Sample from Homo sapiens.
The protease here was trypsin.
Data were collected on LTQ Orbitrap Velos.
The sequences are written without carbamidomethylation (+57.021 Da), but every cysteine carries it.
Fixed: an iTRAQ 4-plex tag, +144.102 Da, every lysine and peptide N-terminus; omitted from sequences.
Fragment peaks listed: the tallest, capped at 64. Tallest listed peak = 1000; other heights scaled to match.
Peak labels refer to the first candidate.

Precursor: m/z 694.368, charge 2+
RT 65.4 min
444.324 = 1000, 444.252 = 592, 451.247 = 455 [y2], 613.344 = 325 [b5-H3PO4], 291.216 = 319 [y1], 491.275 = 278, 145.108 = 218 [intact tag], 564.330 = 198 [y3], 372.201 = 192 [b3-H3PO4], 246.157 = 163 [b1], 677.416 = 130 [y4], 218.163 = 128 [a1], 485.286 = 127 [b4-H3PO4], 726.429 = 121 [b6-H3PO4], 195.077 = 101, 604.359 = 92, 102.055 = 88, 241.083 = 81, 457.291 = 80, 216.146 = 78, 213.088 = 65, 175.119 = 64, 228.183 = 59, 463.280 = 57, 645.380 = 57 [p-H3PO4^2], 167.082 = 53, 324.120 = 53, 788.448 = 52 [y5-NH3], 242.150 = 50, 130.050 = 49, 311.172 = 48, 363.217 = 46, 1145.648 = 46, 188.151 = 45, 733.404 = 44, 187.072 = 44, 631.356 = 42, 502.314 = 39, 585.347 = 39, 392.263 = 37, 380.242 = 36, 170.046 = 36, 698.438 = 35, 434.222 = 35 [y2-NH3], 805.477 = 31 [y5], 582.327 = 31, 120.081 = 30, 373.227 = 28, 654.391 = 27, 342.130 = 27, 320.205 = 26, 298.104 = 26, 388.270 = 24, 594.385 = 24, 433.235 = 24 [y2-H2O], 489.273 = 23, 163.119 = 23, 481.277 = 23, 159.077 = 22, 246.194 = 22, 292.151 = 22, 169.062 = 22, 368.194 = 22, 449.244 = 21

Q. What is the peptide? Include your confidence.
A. TGS(+79.97)LQLICK (98%)

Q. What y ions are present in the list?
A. y1, y2, y3, y4 and y5.

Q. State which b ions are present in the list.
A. b1.